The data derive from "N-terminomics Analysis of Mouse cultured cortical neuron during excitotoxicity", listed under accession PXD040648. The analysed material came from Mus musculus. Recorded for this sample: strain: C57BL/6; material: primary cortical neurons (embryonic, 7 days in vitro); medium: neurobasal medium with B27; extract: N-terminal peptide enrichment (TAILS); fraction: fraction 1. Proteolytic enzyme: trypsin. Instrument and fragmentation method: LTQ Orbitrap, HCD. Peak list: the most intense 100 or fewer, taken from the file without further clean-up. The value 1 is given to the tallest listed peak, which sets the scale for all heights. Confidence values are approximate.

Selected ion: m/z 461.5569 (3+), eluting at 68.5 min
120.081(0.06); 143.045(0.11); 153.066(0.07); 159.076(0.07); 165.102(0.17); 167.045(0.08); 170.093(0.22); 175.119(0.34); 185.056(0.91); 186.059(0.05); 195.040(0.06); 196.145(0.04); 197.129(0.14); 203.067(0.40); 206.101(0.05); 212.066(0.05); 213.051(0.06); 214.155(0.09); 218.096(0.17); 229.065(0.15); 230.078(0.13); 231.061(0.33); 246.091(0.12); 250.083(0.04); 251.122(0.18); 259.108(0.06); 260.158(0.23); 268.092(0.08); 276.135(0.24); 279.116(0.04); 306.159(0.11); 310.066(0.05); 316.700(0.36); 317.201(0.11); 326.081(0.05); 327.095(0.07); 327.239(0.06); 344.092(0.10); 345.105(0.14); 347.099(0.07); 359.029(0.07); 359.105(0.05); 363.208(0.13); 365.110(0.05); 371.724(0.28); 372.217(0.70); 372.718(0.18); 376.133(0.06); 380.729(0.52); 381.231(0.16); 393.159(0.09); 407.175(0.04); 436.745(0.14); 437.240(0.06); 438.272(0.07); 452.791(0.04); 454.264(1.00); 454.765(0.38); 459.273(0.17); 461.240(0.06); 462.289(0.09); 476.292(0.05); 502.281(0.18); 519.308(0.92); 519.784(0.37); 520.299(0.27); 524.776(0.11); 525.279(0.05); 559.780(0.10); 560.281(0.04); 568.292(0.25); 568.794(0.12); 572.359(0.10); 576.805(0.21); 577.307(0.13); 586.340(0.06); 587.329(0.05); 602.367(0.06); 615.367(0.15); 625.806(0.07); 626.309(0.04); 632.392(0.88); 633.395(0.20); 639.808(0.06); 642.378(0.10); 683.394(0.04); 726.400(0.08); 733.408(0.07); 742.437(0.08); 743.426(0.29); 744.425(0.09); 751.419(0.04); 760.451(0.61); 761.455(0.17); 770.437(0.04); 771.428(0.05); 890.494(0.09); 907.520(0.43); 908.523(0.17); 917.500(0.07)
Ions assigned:
mz,ion
175.12,y_1
306.16,y_2
519.31,y_4
260.16,y_4++
632.39,y_5
316.70,y_5++
760.45,y_6
380.73,y_6++
907.52,y_7
454.26,y_7++
519.78,y_8++
576.81,y_9++
231.06,b_2
345.11,b_3
502.28,y_4-NH3
615.37,y_5-NH3
743.43,y_6-NH3
372.22,y_6-NH3++
890.49,y_7-NH3
568.29,y_9-NH3++
625.81,y_10-NH3++
213.05,b_2-H2O
327.10,b_3-H2O
203.07,a_2
214.16,internal GK[Dimethyl]
218.10,internal NM-CO
230.08,internal DN
246.09,internal NM
251.12,internal MF-CO
276.14,internal FQ
279.12,internal MF
327.24,internal IGK[Dimethyl]
393.16,internal NMF
407.18,internal MFQ
120.08,F immonium
317.20,y_5++ M+1
372.72,y_6-NH3++ M+1
381.23,y_6++ M+1
454.77,y_7++ M+1
568.79,y_9-NH3++ M+1
577.31,y_9++ M+1
626.31,y_10-NH3++ M+1
633.40,y_5 M+1
744.43,y_6-NH3 M+1
761.46,y_6 M+1
908.52,y_7 M+1
Top hit: DDNMFQIGK[Dimethyl]MR
Certainty: 0.90
Elemental formula: C58H95N17O18S2; Intensity explained: 68%; Bond coverage: 8 of 10; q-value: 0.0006; Observed mass: 1381.649 Da; Residues the ladder does not order: G8-K9